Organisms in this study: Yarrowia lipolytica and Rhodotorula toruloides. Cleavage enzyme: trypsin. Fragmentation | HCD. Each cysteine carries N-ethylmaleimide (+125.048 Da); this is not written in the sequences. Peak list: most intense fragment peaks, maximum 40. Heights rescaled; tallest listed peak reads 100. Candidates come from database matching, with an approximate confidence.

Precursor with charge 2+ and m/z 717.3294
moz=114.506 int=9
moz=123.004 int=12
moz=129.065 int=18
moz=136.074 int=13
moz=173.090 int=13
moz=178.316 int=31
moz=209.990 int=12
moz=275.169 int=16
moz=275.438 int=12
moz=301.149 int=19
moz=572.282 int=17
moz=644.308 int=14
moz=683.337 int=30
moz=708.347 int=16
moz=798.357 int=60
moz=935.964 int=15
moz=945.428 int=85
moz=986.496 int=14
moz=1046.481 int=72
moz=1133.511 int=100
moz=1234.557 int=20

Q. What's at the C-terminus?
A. Residue: lysine (K).

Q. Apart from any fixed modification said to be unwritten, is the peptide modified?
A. Modifications to report: none.

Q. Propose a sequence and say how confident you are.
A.
  GAATSTFDSSAYGAK, probability 99%

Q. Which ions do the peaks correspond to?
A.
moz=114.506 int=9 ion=unknown
moz=123.004 int=12 ion=unknown
moz=129.065 int=18 ion=b2
moz=136.074 int=13 ion=imm. Y
moz=173.090 int=13 ion=internal-AT
moz=178.316 int=31 ion=unknown
moz=209.990 int=12 ion=unknown
moz=275.169 int=16 ion=y3
moz=275.438 int=12 ion=unknown
moz=301.149 int=19 ion=b4
moz=572.282 int=17 ion=unknown
moz=644.308 int=14 ion=y13-H2O++
moz=683.337 int=30 ion=y7
moz=708.347 int=16 ion=unknown
moz=798.357 int=60 ion=y8
moz=935.964 int=15 ion=unknown
moz=945.428 int=85 ion=y9
moz=986.496 int=14 ion=unknown
moz=1046.481 int=72 ion=y10
moz=1133.511 int=100 ion=y11
moz=1234.557 int=20 ion=y12